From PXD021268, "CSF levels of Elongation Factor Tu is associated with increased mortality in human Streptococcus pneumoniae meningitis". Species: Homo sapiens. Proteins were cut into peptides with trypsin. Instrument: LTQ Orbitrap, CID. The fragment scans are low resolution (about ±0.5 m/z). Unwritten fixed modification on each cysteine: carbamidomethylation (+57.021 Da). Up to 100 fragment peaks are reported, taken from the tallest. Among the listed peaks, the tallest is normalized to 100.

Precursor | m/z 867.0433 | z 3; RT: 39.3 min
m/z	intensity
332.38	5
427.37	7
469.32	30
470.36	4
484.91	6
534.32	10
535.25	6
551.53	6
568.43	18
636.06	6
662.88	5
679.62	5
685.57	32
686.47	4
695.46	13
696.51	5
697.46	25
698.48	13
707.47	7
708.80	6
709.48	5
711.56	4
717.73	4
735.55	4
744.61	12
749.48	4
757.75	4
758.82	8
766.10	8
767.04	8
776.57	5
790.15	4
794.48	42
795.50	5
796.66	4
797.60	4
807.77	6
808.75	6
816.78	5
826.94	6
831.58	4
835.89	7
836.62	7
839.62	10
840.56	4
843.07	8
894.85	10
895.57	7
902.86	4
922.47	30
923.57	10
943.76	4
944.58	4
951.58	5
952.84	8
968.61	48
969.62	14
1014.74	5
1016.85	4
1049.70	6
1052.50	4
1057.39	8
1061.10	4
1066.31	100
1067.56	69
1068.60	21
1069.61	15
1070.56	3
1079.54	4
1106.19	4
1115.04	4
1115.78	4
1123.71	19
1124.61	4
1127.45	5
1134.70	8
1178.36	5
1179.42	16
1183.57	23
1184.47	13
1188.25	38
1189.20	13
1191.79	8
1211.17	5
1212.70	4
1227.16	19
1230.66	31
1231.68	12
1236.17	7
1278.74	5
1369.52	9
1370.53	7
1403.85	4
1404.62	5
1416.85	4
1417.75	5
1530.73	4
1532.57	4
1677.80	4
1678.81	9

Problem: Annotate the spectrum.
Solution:
mz,ion
332.38,y3
469.32,y4
568.43,y5
697.46,y6
427.37,y8++
968.61,y9
534.32,y10++
1230.66,y11
1416.85,y12
1530.73,y13
766.10,y13++
1677.80,y14
839.62,y14++
952.84,y16++
1123.71,y19++
1188.25,y20++
695.46,b6
794.48,b7
922.47,b8
1183.57,b10
685.57,b11++
767.04,b12++
1134.70,b19++
1191.79,b20++
1227.16,b21++
951.58,y9-NH3
1049.70,y10-H2O
1212.70,y11-H2O
1052.50,b9-NH3
1066.31,y18++ or b18++
470.36,y4 iso1
696.51,b6 iso1
698.48,y6 iso1
795.50,b7 iso1
923.57,b8 iso1
969.62,y9 iso1
1184.47,b10 iso1
1231.68,y11 iso1

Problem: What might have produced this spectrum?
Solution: SHEDPEVQFNWYVDGVEVHNAK (confidence 0.99)

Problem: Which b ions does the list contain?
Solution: b6, b7, b8, b10, b11, b12, b19, b20 and b21.

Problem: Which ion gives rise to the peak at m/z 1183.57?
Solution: The ion observed at m/z 1183.57 is b10. It represents the first 10 residues (SHEDPEVQFN), charge 1+.